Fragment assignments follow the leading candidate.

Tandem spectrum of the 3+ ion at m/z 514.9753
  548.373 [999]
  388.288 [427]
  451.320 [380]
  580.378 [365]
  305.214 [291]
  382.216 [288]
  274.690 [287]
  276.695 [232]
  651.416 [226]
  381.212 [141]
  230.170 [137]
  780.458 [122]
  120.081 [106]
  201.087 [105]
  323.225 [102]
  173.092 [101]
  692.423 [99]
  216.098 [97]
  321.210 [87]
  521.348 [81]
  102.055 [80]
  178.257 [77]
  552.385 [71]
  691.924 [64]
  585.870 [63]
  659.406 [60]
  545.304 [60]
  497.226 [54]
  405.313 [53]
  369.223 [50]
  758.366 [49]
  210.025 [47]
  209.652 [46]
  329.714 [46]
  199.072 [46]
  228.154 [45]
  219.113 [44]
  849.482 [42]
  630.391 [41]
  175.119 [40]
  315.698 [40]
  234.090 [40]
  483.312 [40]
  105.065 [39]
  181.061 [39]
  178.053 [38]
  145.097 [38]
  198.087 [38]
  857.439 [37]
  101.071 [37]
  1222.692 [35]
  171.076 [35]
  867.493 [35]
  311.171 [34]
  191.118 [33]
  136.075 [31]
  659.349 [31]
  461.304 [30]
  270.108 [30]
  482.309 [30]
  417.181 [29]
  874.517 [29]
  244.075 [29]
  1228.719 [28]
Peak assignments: 451.320 = y1 +K[TMTpro], 548.373 = y2 +P, 274.690 = y2(2+), 580.378 = b2 +K[TMTpro]F, 651.416 = b3 +A, 780.458 = b4 +E, 867.493 = b5 +S, 659.406 = y3-17, 382.216 = b4-17(2+), 849.482 = b5-18, 405.313 = a1, 552.385 = a2, 173.092 = internal AE-28, 191.118 = internal FA-28, 198.087 = internal SQ-18, 201.087 = internal AE, 216.098 = internal SQ, 219.113 = internal FA, 101.071 = immonium Q, 102.055 = immonium E, 120.081 = immonium F, 305.214 = whole tag
Peptide candidates: {"K[TMTpro]FAESQPK[TMTpro]": 0.90}
PTMs: a TMTpro tag on K1 and a TMTpro tag on K8; Chemical formula: C58[13C]14H117N13[15N]4O19; Calculated monoisotopic mass: 1541.9063 Da; Cleavages seen: 6 of 7; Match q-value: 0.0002; Protein match: Elongation factor 1-gamma (Eef1g, Q9D8N0); Organism: Mus musculus; Precursor neutral mass: 1541.904 Da

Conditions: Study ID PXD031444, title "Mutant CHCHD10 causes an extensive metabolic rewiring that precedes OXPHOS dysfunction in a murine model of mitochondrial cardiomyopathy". Material from Mus musculus was analysed. Experimental condition: material: heart. Proteins were digested with trypsin. How were the spectra acquired? On Orbitrap Fusion Lumos, using HCD.